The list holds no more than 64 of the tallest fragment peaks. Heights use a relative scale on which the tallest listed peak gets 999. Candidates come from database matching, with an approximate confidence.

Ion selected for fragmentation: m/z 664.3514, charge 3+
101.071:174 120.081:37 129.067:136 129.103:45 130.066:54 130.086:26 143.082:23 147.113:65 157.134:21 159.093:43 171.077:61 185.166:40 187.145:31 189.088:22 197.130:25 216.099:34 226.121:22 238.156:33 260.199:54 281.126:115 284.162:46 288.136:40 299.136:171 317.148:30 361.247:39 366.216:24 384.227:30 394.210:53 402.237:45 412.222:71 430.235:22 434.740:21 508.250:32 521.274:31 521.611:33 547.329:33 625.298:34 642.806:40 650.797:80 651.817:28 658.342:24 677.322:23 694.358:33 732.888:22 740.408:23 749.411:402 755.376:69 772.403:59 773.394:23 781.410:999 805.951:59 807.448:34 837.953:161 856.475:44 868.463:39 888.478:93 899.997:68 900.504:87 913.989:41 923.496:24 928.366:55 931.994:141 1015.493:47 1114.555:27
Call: GASTIPLRGSEDIM(+15.99)WTIK (confidence 95%)
Molecular formula: C87H143N23O28S
Theoretical neutral mass: 1990.0194 Da
Mass error: +6.5 ppm
Matched intensity: 74%
Backbone bonds with an ion: 11 of 17
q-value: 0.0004
Neutral mass: 1990.032 Da
Cleavage: one end was not made by the enzyme
Residues the ladder does not order: G1-A2, L7-D12
What each peak is:
101.07: a2
129.07: b2
129.10: y1-H2O
130.09: y1-NH3
147.11: y1
159.09: immonium W
171.08: int ST-H2O
189.09: int ST
216.10: b3
260.20: y2
288.14: int WT
299.14: b4-H2O
317.15: b4
361.25: y3
402.24: a5
412.22: b5-H2O
430.24: b5
547.33: y4
658.34: parent-H2O(3+)
694.36: y5
732.89: y12(2+)
749.41: y13-CH4SO(2+)
772.40: y13-H2O(2+)
781.41: y13(2+)
805.95: y14-CH4SO(2+)
807.45: y6
837.95: y14(2+)
856.48: y15-CH4SO(2+)
888.48: y15(2+)
900.00: y16-CH4SO(2+)
900.50: y16-CH4SO(2+) M+1
923.50: b10-NH3
931.99: y16(2+)

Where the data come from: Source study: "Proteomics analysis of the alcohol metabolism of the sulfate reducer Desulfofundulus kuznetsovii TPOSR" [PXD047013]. The sample material stems from Desulfofundulus sp. TPOSR. Protease: trypsin. The measurements used Orbitrap Exploris 480 as the mass spectrometer and HCD for fragmentation.